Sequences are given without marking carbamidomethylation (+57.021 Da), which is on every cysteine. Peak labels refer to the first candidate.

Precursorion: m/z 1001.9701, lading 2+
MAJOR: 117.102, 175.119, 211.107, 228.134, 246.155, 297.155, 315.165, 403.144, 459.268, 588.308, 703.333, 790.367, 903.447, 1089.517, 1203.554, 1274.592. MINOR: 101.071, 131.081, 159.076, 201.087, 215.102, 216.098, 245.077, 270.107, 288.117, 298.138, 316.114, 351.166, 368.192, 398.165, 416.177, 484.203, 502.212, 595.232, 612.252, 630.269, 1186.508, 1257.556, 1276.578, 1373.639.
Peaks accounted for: 175.12 = y1 +R; 246.16 = y2 +A; 459.27 = y4 +NV; 588.31 = y5 +E; 703.33 = y6 +D; 790.37 = y7 +S; 903.45 = y8 +L; 1089.52 = y10 +GE; 1203.55 = y11 +N; 1274.59 = y12 +A; 228.13 = b2 +VQ; 315.17 = b3 +S; 630.27 = b6 +AED; 1257.56 = y12-NH3; 211.11 = b2-NH3; 297.16 = b3-H2O; 298.14 = b3-NH3; 368.19 = b4-H2O; 612.25 = b6-H2O; 131.08 = internal SA-CO; 159.08 = internal SA; 201.09 = internal AE; 215.10 = internal DV; 216.10 = internal QS; 245.08 = internal ED; 270.11 = internal SAE-H2O; 288.12 = internal SAE; 316.11 = internal AED; 403.14 = internal SAED; 416.18 = internal QSAE; 101.07 = Imm-Q
What it could be:
1) VQSAEDVANGELSDENVAR (99%)
Error: +0.9 ppm | Explained intensity: 87% | Bonds covered: 13 of 18 | Order taken from the database: V1-Q2, A4-D6, G10-E11, N16-V17

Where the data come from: The proteins were cleaved with trypsin. Spectrometer: Q Exactive. The software merged each recognised isotope cluster into one peak at charge 1.